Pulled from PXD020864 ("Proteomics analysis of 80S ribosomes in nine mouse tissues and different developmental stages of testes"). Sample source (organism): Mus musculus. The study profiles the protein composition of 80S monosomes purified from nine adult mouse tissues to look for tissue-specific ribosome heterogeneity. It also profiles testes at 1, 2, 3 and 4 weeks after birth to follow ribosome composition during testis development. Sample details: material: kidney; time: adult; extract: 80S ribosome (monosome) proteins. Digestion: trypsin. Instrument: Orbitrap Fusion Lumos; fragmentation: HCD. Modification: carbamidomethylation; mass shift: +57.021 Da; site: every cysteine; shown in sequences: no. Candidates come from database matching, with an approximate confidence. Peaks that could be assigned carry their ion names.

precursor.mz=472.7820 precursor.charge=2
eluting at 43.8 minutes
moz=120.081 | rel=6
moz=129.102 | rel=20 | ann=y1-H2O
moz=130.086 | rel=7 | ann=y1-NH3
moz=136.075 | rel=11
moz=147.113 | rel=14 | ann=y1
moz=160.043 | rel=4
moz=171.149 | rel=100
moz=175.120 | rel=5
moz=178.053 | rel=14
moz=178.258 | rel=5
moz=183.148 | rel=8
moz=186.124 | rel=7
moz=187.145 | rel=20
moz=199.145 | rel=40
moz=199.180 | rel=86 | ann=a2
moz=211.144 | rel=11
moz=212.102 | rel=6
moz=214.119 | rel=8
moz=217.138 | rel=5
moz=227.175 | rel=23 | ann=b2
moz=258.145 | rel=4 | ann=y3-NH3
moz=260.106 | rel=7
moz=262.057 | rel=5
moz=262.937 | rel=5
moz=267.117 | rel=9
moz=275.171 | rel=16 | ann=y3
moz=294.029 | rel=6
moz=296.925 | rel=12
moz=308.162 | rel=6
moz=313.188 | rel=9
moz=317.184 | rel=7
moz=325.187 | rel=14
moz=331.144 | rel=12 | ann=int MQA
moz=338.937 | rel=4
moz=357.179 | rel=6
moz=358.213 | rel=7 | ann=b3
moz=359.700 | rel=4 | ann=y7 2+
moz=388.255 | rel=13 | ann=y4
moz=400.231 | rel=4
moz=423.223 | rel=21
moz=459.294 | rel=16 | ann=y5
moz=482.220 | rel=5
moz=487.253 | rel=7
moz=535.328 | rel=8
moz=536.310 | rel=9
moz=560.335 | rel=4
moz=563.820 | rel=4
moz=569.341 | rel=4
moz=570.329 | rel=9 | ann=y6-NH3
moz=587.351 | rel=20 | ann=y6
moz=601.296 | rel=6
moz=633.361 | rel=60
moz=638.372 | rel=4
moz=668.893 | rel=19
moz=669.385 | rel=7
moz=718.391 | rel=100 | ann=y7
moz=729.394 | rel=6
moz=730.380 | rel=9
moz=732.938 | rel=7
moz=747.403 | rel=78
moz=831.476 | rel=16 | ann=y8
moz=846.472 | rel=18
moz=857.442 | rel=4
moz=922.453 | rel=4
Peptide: LIMQALGAK [0.99]
PTMs: none
Elemental formula: C42H77N11O11S
Precursor mass error: -3.2 ppm
Precursor neutral mass: 943.549 Da
Probably mixed in: VVNPLFEK (2+, m/z 473.28): b2 199.15, b3 313.19, y3 423.22, y4 536.31, y5 633.36, y6 747.40, y7 846.47